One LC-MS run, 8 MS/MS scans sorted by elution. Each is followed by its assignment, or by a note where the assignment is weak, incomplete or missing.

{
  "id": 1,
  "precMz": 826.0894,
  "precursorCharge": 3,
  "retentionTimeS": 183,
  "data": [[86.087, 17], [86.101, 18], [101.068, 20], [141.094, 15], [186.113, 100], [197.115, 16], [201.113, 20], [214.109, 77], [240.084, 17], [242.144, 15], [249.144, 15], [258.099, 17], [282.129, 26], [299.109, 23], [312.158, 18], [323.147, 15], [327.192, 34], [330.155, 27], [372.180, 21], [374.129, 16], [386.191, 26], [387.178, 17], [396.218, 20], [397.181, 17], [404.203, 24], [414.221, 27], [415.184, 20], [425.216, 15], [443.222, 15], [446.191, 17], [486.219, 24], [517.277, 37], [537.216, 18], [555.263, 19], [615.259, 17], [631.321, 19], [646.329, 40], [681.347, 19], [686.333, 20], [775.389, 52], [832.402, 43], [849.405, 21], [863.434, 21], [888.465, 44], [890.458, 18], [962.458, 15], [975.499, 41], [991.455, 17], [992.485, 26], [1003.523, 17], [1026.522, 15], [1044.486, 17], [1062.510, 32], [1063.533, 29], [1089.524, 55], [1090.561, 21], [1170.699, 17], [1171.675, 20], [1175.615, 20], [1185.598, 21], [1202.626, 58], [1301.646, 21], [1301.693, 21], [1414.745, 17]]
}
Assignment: (+57.02)-GVISYATNQALVINSLEELQEK
Match confidence: 30%
Alternatives: something unlisted 70%
Observed mass: 2475.246 Da
What each peak is: 396.218 = b_4-H2O; 646.329 = y_5; 775.389 = y_6; 863.434 = b_8; 888.465 = y_7; 975.499 = y_8; 1062.510 = b_10; 1089.524 = y_9; 1175.615 = b_11; 1185.598 = y_10-NH3; 1202.626 = y_10; 1301.693 = y_11

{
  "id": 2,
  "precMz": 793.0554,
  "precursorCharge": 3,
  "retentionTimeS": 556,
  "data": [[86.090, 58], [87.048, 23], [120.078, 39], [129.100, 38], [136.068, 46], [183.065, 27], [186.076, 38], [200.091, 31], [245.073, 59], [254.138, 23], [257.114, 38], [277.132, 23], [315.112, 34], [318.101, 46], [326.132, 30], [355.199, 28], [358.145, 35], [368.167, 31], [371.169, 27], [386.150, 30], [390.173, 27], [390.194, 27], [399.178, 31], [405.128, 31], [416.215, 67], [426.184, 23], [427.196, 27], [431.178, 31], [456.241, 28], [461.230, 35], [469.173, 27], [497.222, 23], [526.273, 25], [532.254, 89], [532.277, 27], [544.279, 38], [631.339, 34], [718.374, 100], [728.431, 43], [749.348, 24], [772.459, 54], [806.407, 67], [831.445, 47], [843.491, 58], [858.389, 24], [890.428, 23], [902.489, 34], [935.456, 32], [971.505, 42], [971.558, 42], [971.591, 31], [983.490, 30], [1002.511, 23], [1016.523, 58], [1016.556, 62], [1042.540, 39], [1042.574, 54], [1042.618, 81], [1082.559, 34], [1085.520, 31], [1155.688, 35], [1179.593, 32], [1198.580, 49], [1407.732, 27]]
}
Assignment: NAASLSADGALNLYNALSVAANEK
Match confidence: 75%
Alternatives: something unlisted 25%
Observed mass: 2376.144 Da
What each peak is: 129.100 = y_1-H2O; 390.194 = y_3; 461.230 = y_4; 532.277 = y_5; 544.279 = b_6; 631.339 = y_6; 718.374 = y_7; 831.445 = y_8; 858.389 = b_10; 902.489 = y_9; 1016.523 = y_10; 1085.520 = b_12; 1179.593 = y_11; 1198.580 = b_13

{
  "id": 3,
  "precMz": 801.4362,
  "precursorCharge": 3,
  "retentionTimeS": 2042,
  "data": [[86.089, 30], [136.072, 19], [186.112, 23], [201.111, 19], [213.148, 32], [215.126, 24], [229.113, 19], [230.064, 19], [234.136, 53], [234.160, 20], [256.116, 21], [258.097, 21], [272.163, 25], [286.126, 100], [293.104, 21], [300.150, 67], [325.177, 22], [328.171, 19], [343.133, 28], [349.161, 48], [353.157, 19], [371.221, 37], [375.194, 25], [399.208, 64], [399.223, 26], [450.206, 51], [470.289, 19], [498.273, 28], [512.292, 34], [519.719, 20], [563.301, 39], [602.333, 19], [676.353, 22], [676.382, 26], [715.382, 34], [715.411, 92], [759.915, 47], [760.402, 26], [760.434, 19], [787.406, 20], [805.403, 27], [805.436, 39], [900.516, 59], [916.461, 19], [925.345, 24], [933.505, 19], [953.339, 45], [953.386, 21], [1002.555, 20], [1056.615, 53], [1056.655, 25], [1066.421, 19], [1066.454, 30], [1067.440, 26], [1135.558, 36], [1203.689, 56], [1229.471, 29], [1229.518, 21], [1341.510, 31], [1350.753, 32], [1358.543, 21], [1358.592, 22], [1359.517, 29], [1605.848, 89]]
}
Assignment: VADLVLWSPAFFGVK(+57.02)PNMIIK
Match confidence: 40%
Alternatives: something unlisted 60%
Observed mass: 2401.287 Da
What each peak is: 399.223 = b_4; 602.333 = y_10++; 715.411 = y_6; 759.915 = y_13++; 900.516 = y_7; 1002.555 = y_17++; 1056.615 = y_9; 1203.689 = y_10; 1350.753 = y_11; 1605.848 = y_14

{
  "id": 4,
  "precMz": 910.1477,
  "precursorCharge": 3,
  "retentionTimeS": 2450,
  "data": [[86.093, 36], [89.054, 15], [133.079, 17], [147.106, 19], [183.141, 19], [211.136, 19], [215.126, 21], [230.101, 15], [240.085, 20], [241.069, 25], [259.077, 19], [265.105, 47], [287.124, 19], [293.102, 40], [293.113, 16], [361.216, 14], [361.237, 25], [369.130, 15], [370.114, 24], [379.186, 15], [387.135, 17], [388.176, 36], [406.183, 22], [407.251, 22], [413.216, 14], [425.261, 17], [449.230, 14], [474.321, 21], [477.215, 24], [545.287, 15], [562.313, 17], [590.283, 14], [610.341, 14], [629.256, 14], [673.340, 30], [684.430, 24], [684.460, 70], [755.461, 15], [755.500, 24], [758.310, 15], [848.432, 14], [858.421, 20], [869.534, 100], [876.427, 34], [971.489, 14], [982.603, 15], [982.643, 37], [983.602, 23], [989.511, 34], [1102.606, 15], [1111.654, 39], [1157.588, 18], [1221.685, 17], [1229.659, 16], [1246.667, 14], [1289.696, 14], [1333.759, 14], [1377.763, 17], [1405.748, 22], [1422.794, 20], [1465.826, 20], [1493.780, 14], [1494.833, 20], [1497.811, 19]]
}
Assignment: EYLALAQGIIEEEREINAPILTIK selected as M+2
Match confidence: 40%
Alternatives: EYLALAQ(+0.98)GIIEEEREINAPILTIK selected as M+1 25%; EYLALAQGIIEEEREIN(+0.98)APILTIK selected as M+1 5%; something unlisted 30%
The 1 Da shift has two readings: isotope or deamidation.
Observed mass: 2727.421 Da (M+2 peak)
What each peak is (best match): 86.093 = L/I immonium; 293.113 = b_2; 361.237 = y_3; 474.321 = y_4; 684.460 = y_6; 755.500 = y_7; 869.534 = y_8; 982.643 = y_9; 1111.654 = y_10

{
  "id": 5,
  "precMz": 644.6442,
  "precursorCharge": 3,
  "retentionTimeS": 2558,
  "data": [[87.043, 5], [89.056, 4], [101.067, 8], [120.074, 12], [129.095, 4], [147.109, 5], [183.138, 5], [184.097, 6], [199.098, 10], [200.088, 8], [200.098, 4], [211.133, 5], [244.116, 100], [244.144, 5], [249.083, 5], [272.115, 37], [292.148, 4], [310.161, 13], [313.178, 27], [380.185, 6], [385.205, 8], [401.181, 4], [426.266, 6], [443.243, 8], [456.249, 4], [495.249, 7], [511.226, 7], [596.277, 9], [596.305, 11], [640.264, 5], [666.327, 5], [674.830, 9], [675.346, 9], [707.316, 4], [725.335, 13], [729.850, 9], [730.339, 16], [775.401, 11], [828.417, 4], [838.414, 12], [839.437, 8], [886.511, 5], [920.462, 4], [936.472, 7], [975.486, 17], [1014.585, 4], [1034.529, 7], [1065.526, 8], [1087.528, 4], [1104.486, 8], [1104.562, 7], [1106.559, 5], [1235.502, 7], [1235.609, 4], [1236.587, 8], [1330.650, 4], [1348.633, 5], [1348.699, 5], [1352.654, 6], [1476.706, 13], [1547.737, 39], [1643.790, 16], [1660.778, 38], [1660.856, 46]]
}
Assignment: (+57.02)-DVLAQLMEHLETGQYK
Match confidence: 55%
Alternatives: D(+57.02)VLAQLMEHLETGQYK 10%; something unlisted 35%
Positional isomers that this scan does not fully resolve.
Observed mass: 1930.911 Da
What each peak is (best match): 385.205 = b_3; 426.266 = internal LAQL; 456.249 = b_4; 495.249 = y_4; 511.226 = internal LMEH; 596.305 = y_5; 666.327 = y_11-NH3++; 674.830 = y_11++; 725.335 = y_6; 729.850 = y_12-H2O++; 730.339 = y_12-NH3++; 828.417 = b_7; 838.414 = y_7; 975.486 = y_8; 1330.650 = y_11-H2O; 1348.633 = y_11; 1476.706 = y_12; 1547.737 = y_13; 1643.790 = y_14-NH3; 1660.856 = y_14

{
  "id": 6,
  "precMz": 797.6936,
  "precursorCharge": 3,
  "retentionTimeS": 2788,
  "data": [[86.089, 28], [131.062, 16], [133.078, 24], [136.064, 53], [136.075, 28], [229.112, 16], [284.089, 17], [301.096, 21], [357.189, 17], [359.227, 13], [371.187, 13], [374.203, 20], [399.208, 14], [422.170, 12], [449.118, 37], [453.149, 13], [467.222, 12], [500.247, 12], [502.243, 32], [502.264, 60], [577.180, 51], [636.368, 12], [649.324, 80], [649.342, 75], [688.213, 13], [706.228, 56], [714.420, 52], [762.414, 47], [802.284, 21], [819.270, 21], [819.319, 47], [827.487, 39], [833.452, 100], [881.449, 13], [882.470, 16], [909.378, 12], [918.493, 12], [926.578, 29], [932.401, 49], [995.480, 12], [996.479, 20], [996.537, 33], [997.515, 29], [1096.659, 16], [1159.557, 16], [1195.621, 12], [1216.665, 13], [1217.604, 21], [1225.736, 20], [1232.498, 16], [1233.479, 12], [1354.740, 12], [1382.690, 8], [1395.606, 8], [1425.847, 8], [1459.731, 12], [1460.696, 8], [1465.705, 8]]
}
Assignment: (+57.02)-M(+15.99)DEQELINEGYYAIFGAAGAR
Match confidence: 35%
Alternatives: something unlisted 65%
Observed mass: 2390.059 Da
What each peak is: 136.075 = Y immonium; 357.189 = y_4-NH3; 371.187 = internal QEL; 502.264 = y_6; 577.180 = b_4; 649.342 = y_7; 688.213 = b_5-H2O; 706.228 = b_5; 762.414 = y_8; 802.284 = b_6-NH3; 819.319 = b_6; 833.452 = y_9; 932.401 = b_7; 996.537 = y_10; 1159.557 = y_11; 1232.498 = b_10

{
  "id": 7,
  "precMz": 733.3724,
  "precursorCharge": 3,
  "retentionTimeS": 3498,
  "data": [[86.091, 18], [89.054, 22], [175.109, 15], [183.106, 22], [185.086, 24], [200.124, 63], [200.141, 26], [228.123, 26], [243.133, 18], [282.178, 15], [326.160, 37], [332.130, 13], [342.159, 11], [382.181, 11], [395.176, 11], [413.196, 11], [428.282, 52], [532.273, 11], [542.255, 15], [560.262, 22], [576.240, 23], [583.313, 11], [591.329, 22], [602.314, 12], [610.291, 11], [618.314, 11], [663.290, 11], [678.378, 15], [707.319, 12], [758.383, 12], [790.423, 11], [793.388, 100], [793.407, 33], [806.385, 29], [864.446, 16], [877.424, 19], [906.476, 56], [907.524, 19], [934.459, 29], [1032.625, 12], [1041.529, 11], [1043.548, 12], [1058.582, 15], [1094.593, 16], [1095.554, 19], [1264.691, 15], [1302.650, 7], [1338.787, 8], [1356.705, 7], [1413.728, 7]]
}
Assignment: NLPDLSFFVASTLN(+0.98)SYPALK
Match confidence: 90%
Mass error: -16.1 ppm | Cleavages seen: 7 of 19 | Observed mass: 2197.095 Da
What each peak is: 200.141 = a_2; 282.178 = internal PAL; 428.282 = y_4; 583.313 = y_11++; 678.378 = y_6; 793.407 = y_7; 906.476 = y_8; 934.459 = b_8; 1094.593 = y_10; 1264.691 = y_12

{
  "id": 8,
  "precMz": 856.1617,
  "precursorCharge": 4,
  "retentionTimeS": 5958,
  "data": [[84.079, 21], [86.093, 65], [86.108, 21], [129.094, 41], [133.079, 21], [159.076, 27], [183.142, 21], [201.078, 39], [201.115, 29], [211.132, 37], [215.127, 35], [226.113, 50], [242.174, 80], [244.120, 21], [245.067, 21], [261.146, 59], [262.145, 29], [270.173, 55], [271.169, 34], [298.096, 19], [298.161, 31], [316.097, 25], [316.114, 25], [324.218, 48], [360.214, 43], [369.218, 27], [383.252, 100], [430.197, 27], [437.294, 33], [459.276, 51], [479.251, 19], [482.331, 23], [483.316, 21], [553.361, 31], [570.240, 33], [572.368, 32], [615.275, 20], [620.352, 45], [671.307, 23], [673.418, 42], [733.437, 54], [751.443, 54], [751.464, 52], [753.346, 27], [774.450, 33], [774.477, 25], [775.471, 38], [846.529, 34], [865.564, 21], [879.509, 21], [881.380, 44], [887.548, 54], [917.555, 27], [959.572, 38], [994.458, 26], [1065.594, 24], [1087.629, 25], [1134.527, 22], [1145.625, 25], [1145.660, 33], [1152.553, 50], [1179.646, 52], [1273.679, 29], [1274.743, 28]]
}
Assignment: (+57.02)-VILVAPTAGAGDLQTDWEDFLGTLEASDFANK
Match confidence: 25%
Alternatives: something unlisted 75%
Observed mass: 3420.618 Da
What each peak is: 482.331 = b_4; 553.361 = b_5; 751.464 = b_7; 1134.527 = y_11-H2O; 1152.553 = y_11

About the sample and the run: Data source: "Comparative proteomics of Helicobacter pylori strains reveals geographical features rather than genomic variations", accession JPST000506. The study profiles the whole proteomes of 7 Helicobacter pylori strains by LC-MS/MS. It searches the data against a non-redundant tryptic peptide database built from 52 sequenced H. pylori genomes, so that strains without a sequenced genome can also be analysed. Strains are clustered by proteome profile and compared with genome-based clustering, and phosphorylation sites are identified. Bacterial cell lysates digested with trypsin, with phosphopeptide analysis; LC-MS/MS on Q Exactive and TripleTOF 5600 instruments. Sample details: organism: Helicobacter pylori. Digestion was done with trypsin.